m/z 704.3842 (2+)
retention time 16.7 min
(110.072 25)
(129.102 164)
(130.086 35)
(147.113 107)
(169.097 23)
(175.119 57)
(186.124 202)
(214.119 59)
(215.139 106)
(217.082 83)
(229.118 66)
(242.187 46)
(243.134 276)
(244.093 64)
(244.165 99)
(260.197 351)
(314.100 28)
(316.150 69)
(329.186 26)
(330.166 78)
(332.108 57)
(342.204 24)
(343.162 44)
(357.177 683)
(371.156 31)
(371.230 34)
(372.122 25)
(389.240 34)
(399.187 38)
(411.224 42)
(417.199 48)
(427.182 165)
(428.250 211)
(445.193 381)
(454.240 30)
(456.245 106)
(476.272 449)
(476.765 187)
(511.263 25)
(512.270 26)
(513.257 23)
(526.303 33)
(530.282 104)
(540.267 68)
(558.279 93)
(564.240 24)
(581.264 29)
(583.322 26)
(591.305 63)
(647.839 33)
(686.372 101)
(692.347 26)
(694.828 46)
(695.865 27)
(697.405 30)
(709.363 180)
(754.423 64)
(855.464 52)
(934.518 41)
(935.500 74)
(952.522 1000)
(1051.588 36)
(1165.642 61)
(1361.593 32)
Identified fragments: 147.113 = y1, 244.165 = y2, 697.405 = y6, 754.423 = y7, 855.464 = y8, 952.522 = y9, 476.765 = y9^2+, 1051.588 = y10, 526.303 = y10^2+, 1165.642 = y11, 583.322 = y11^2+, 647.839 = y12^2+, 243.134 = b2, 357.177 = b3, 456.245 = b4, 129.102 = y1-H2O, 130.086 = y1-NH3, 934.518 = y9-H2O, 935.500 = y9-NH3, 215.139 = a2, 329.186 = a3, 428.250 = a4, 695.865 = prec-NH3^2+, 186.124 = int NV-CO, 214.119 = int NV, 244.093 = int EN, 343.162 = int ENV, 454.240 = int PNNK, 581.264 = int PTGPNN
Leading candidate: IENVPTGPNNKPK
Reliability: very strong, 99%
Chemical formula: C61H102N18O20; Monoisotopic mass: 1406.7518 Da; Precursor mass error: +1.5 ppm; Share of listed intensity explained: 57%; Bond coverage: 9 of 12; From protein: Peptidyl-prolyl cis-trans isomerase H (PPIH, O43447); Location: 154-166; Protein's organism: Homo sapiens; Precursor neutral mass: 1406.754 Da; Residues whose order the peaks leave open: P8-K11

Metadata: Source organism: Homo sapiens. Recorded for this sample: treatment: bait: biotinylated LINC00955 RNA probe. The digestion used trypsin. Mass spectrometer Q Exactive HF, fragmentation HCD.